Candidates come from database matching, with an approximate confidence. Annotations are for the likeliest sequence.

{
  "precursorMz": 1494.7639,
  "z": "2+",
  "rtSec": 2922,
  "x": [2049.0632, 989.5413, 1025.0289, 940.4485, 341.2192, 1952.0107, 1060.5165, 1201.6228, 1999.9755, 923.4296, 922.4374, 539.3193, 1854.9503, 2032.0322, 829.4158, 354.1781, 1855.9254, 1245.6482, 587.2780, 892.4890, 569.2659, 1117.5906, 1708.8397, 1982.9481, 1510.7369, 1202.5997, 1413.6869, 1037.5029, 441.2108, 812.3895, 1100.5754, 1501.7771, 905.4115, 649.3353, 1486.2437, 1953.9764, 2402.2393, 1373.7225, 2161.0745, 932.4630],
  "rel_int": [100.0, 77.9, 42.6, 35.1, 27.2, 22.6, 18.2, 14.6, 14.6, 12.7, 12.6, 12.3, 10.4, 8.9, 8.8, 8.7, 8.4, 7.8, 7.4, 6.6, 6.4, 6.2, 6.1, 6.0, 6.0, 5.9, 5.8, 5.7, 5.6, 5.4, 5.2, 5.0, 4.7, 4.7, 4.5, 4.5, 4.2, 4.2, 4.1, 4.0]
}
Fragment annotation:
341.2192	y3
539.3193	y5
892.4890	y8
989.5413	y9
1117.5906	y10
1245.6482	y11
1373.7225	y12
1501.7771	y13
1854.9503	y16
1952.0107	y17
2049.0632	y18
1025.0289	y18++
2402.2393	y21
1201.6228	y21++
587.2780	b7
812.3895	b9
940.4485	b10
1037.5029	b11
1999.9755	b19
1100.5754	y10-NH3
2032.0322	y18-NH3
354.1781	b5-H2O
569.2659	b7-H2O
922.4374	b10-H2O
923.4296	b10-NH3
1982.9481	b19-NH3
1486.2437	p-NH3++
441.2108	internal QSPQ
649.3353	internal PPQQPT
Candidates, best first:
- GSGVAQSPQQPPPQQQQQQPPQQPTPPK (90%)
Chemical formula: C128H202N40O43
Theoretical neutral mass: 2987.4849 Da
Matched intensity: 86%
Bond coverage: 13 of 27
Observed mass: 2987.513 Da
Order taken from the database: G1-S7, P8-Q9, P13-Q15, P21-Q23, P24-T25, P26-K28

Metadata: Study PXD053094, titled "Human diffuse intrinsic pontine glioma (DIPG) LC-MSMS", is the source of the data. The sample analysed here came from Homo sapiens. For digestion, trypsin was used. MS instrument: Q Exactive HF | fragmentation: HCD.